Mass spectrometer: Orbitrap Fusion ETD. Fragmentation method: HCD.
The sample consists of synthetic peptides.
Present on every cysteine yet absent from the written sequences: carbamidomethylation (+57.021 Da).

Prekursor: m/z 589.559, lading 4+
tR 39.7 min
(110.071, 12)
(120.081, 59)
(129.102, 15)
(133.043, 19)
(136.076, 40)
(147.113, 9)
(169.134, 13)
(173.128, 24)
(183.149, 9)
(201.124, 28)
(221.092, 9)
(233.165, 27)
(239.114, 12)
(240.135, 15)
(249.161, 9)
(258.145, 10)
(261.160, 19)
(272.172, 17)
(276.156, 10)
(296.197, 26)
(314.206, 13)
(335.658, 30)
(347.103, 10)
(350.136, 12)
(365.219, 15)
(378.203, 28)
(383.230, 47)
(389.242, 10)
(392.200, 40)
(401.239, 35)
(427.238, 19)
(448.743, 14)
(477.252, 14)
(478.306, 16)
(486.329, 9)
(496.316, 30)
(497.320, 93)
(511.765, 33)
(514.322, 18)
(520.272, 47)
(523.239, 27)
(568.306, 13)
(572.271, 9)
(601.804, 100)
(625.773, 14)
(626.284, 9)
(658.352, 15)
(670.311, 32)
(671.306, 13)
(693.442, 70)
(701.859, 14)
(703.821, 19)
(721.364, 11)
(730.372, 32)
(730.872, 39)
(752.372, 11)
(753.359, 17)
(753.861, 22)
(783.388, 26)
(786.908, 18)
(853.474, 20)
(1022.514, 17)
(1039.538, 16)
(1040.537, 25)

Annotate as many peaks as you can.
110.07 -> imm. H, 120.08 -> imm. F, 133.04 -> imm. C(cam), 136.08 -> imm. Y, 173.13 -> internal SI-CO, 201.12 -> internal SI, 221.09 -> internal YG, 233.17 -> internal FL-CO, 239.11 -> b2, 240.14 -> internal LGS-H2O, 249.16 -> y4++, 258.15 -> internal LGS, 261.16 -> internal FL, 272.17 -> y2, 335.66 -> b5++, 347.10 -> internal GEC, 350.14 -> internal YGE, 392.20 -> b6++, 427.24 -> y7++, 448.74 -> b7++, 477.25 -> b8++, 497.32 -> y4, 511.77 -> b9-H2O++, 520.27 -> y9++, 523.24 -> b4, 568.31 -> b10-H2O++, 601.80 -> y10++, 658.35 -> y11++, 670.31 -> b5, 671.31 -> b5 isotope, 693.44 -> y6, 701.86 -> y12++, 721.36 -> y13-H2O++, 730.37 -> y13++, 730.87 -> y13++ isotope, 783.39 -> b6, 786.91 -> y14++, 853.47 -> y7, 1022.51 -> b9-H2O, 1039.54 -> y9, 1040.54 -> b9

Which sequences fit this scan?
HTFHFLLGSIYGECPVPKPR
Certainty: 99%

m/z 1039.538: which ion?
The signal at m/z 1039.538 corresponds to y9, namely the last 9 residues (GECPVPKPR), charge 1+.